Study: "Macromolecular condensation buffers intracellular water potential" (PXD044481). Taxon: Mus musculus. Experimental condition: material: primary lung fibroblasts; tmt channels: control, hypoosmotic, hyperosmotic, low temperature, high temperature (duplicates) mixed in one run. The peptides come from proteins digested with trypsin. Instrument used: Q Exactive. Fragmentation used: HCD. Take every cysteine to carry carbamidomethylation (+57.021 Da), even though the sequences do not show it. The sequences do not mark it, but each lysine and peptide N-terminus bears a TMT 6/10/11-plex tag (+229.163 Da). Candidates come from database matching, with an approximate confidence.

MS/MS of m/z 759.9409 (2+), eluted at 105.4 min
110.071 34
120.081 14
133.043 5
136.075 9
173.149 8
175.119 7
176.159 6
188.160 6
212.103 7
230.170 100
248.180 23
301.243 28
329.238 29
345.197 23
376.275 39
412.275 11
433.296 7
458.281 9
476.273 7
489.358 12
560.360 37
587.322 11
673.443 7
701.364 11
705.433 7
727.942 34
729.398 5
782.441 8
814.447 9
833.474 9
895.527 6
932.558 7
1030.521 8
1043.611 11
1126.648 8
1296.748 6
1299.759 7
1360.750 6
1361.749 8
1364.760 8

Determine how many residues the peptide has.
It contains 10 residues.

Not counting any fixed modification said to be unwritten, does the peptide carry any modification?
No, there is none to report.

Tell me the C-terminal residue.
The residue is lysine (K).

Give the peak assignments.
376.275 -> y1, 489.358 -> y2, 705.433 -> y4, 932.558 -> y7, 345.197 -> b1, 458.281 -> b2, 587.322 -> b3, 701.364 -> b5, 814.447 -> b6, 1030.521 -> b8, 230.170 -> whole tag

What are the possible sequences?
DLEGGISELK (prob. 99%)

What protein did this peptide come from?
Nesprin-1 (Syne1, Q6ZWR6), residues 6538 to 6547.

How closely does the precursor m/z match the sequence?
Calc. m/z 759.9426, error -2.3 ppm.